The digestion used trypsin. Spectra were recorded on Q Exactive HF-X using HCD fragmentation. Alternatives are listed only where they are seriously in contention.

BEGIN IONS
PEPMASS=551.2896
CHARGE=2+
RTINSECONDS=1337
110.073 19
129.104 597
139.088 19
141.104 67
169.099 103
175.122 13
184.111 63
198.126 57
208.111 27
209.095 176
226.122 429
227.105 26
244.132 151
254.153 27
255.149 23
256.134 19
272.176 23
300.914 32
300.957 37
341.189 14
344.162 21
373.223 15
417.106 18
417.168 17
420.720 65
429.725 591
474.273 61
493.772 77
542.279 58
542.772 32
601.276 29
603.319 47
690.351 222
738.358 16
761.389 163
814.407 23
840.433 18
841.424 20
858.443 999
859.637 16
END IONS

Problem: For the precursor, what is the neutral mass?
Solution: Subtract 1.00728 from the m/z and multiply the result by 2: 1100.565 Da.

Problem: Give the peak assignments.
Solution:
175.122: y1
272.176: y2
373.223: y3
474.273: y4
603.319: y5
690.351: y6
761.389: y7
858.443: y8
429.725: y8^2
493.772: y9^2
244.132: b2
341.189: b3
255.149: y2-NH3
840.433: y8-H2O
841.424: y8-NH3
420.720: y8-H2O^2
226.122: b2-H2O
227.105: b2-NH3
542.279: prec-H2O^2
542.772: prec-NH3^2
141.104: int(PA-CO)
169.099: int(PA)
256.134: int(PAS)

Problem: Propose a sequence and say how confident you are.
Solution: DKPASETTPR
Assignment confidence: high

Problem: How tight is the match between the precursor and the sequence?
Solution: Referenced to the computed m/z of 551.2804, the error is +16.7 ppm.

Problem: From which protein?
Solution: S1 domain-containing RNA-binding protein (RAK27_04210, A0AAW9JZX4, Carnobacterium maltaromaticum), residues 78 to 87.